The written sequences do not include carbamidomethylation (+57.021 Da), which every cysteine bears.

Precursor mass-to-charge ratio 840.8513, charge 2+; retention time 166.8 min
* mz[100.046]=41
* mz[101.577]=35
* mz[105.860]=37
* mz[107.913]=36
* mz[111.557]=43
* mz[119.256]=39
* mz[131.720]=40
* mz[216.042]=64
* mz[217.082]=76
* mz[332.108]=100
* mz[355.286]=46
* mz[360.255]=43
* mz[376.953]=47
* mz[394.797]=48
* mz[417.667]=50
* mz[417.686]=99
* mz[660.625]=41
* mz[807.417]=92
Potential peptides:
- SEDIY[Phospho]ADPAAYVMR (60%)
Measured neutral mass: 1679.688 Da
Fragment annotation: 332.108 -> b3; 807.417 -> y7; 217.082 -> b2; 216.042 -> imm. Y(ph)

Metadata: Taxon: Mus musculus. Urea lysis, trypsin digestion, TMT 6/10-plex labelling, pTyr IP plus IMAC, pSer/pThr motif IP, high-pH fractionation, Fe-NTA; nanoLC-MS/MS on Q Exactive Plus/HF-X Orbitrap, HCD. Sample conditions: method: TMT labelled, phosphopeptide enrichment, LC-MS/MS; extract: phosphotyrosine enrichment. enzyme=trypsin. The peptide ions were fragmented by HCD.